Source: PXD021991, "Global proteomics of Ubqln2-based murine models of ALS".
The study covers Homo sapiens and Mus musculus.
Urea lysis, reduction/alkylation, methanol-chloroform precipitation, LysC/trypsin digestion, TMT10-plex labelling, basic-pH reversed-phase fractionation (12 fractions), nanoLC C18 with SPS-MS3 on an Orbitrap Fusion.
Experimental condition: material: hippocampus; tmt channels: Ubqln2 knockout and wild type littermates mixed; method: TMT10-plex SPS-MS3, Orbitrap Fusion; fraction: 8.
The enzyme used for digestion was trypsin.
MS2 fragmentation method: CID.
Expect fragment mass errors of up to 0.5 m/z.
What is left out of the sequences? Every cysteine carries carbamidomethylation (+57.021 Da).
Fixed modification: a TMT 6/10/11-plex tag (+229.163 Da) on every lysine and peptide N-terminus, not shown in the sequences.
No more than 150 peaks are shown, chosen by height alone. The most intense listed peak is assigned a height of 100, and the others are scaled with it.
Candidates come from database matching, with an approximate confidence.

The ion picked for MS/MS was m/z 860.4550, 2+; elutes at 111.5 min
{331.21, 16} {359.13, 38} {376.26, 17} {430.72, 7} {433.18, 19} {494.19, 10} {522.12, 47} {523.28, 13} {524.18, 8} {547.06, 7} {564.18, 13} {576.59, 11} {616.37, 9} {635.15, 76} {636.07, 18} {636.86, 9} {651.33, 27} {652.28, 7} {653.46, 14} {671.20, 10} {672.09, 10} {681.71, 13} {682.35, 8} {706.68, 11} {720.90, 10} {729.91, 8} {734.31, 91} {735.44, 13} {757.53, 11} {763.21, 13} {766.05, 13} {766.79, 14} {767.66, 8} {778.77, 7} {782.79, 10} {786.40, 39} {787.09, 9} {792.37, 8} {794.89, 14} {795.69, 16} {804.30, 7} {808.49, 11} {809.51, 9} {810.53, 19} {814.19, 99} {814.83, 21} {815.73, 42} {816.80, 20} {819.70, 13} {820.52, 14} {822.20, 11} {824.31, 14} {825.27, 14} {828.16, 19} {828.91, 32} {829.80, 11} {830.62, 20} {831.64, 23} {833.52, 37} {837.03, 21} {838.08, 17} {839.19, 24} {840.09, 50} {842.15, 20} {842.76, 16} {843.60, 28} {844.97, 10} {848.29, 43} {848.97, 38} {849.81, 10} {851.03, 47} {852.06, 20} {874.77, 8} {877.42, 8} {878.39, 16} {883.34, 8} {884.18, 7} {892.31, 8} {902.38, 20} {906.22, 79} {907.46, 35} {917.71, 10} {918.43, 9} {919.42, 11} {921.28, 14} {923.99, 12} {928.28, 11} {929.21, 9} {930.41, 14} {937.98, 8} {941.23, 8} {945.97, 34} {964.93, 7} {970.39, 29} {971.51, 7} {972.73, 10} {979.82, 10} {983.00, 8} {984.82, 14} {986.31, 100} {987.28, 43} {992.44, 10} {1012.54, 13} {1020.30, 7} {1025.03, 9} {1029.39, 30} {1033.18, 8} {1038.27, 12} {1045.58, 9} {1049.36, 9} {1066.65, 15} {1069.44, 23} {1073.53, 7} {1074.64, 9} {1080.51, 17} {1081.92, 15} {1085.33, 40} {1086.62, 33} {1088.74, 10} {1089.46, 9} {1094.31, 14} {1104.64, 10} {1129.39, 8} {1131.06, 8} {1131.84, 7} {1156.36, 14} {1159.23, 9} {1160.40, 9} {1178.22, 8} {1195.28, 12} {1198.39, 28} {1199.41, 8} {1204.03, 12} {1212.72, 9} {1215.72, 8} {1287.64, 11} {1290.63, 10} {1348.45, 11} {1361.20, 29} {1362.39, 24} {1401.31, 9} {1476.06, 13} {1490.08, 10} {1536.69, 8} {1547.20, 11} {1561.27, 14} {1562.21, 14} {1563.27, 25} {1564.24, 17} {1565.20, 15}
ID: EYLVGDYSMGK
P(correct): 0.99
Modified residues: only the fixed ones; Precursor error: -0.0 ppm; Bonds covered: 8 of 10; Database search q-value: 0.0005
Fragment ions:
m/z 433.18: y2
m/z 564.18: y3
m/z 814.19: y5
m/z 986.31: y7
m/z 1085.33: y8
m/z 1198.39: y9
m/z 359.13: b1
m/z 522.12: b2
m/z 635.15: b3
m/z 734.31: b4
m/z 906.22: b6
m/z 1069.44: b7
m/z 1156.36: b8
m/z 547.06: y3-NH3
m/z 851.03: precursor-H2O++
m/z 523.28: b2 isotope
m/z 636.07: b3 isotope
m/z 735.44: b4 isotope
m/z 987.28: y7 isotope
m/z 1199.41: y9 isotope